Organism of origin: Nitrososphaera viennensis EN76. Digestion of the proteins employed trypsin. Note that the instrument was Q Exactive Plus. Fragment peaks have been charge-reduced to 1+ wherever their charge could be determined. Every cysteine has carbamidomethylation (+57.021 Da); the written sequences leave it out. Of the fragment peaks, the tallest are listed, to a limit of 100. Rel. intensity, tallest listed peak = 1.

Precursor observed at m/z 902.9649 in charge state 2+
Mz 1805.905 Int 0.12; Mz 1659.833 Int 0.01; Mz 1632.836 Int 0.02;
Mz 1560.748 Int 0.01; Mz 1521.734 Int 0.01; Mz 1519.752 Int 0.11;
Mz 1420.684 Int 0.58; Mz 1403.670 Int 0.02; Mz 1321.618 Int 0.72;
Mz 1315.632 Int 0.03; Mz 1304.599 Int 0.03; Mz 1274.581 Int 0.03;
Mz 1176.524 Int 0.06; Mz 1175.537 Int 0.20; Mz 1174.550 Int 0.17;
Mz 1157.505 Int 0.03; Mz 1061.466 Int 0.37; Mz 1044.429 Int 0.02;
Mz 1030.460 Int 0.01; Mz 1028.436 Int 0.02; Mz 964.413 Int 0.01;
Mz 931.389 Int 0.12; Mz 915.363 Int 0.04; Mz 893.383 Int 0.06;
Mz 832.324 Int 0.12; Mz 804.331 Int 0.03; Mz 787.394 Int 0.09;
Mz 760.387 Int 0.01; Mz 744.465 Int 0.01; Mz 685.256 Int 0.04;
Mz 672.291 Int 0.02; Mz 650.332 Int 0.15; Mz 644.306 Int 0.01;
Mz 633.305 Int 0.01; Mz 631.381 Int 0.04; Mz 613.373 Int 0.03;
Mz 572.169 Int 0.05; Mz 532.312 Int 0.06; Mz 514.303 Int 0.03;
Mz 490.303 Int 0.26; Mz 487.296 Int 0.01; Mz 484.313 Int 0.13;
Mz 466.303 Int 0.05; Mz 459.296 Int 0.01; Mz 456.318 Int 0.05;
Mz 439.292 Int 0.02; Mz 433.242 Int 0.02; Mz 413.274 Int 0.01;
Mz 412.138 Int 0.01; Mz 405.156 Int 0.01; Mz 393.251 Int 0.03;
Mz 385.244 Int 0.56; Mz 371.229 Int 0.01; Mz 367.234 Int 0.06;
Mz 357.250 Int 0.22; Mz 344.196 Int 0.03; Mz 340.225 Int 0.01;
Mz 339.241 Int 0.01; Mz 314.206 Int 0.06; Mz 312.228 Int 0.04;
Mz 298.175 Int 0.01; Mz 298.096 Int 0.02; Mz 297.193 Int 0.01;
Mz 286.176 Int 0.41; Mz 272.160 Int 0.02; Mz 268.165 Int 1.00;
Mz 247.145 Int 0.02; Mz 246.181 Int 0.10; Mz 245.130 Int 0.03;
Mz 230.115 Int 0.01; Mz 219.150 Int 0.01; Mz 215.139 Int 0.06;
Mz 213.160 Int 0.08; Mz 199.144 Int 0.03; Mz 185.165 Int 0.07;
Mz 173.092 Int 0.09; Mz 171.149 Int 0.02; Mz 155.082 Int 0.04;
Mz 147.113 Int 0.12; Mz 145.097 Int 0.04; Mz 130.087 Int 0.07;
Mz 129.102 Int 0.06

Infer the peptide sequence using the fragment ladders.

The precursor is at m/z 902.9649, its charge is 2+, and its neutral mass is 1803.915 Da.

y series, C-terminal end first, starting from the mass of water plus a proton (19.018):
y1 147.113: +128.095 = K
y2 246.181: +99.068 = V
y3 393.251: +147.070 = F
y4 490.303: +97.052 = P
y5 650.332: +160.029 = C(+57.02)
y6 787.394: +137.062 = H
y8 1061.466: +274.072 = a gap consistent with C(+57.02) + N
y9 1174.550: +113.084 = L/I
y10 1321.618: +147.068 = F
y11 1420.684: +99.066 = V
y12 1519.752: +99.068 = V
y13 1632.836: +113.084 = L/I
From the last y ion up to MH+: 172.09 = a gap consistent with A + T

For the b series, read from the N-terminus and start from a proton (1.007):
b2 173.092: +172.085 = a gap consistent with A + T
b3 286.176: +113.084 = L/I
b4 385.244: +99.068 = V
b5 484.313: +99.069 = V
b6 631.381: +147.068 = F
b7 744.465: +113.084 = L/I
b 1315.632: +571.167 = residues left unassigned

What the steps support is <gap 172.085>LVVFL<gap 274.072>HCPFVK; they leave the rest open. L = Leu or Ile.

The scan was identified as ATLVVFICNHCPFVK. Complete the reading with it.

The gap of 172.085 is AT, calculated 172.085.
The gap of 274.072 is C(cam)N, calculated 274.074.
Its calculated mass is 1803.916 Da, and the precursor gives 1803.915.

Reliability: 99%
Peaks accounted for:
| m/z | ion |
|---|---|
| 147.113 | y1+ +K |
| 246.181 | y2+ +V |
| 393.251 | y3+ +F |
| 490.303 | y4+ +P |
| 650.332 | y5+ +C |
| 787.394 | y6+ +H |
| 1061.466 | y8+ +CN |
| 1174.550 | y9+ +I |
| 1321.618 | y10+ +F |
| 1420.684 | y11+ +V |
| 1519.752 | y12+ +V |
| 760.387 | y12++ |
| 1632.836 | y13+ +L |
| 173.092 | b2+ +AT |
| 286.176 | b3+ +L |
| 385.244 | b4+ +V |
| 484.313 | b5+ +V |
| 631.381 | b6+ +F |
| 744.465 | b7+ +I |
| 1315.632 | b11+ |
| 129.102 | y1-H2O+ |
| 130.087 | y1-NH3+ |
| 633.305 | y5-NH3+ |
| 1044.429 | y8-NH3+ |
| 1304.599 | y10-NH3+ |
| 1403.670 | y11-NH3+ |
| 155.082 | b2-H2O+ |
| 268.165 | b3-H2O+ |
| 367.234 | b4-H2O+ |
| 466.303 | b5-H2O+ |
| 613.373 | b6-H2O+ |
| 145.097 | a2+ |
| 357.250 | a4+ |
| 456.318 | a5+ |
| 171.149 | internal-VV-CO |
| 185.165 | internal-LV-CO |
| 199.144 | internal-VV |
| 213.160 | internal-LV |
| 215.139 | internal-TL |
| 219.150 | internal-VF-CO |
| 245.130 | internal-PF |
| 247.145 | internal-VF |
| 298.096 | internal-HC |
| 312.228 | internal-LVV |
| 314.206 | internal-TLV |
| 344.196 | internal-PFV |
| 405.156 | internal-CPF |
| 412.138 | internal-CNH |
| 413.274 | internal-TLVV |
| 459.296 | internal-LVVF |
| 572.169 | internal-CNHC |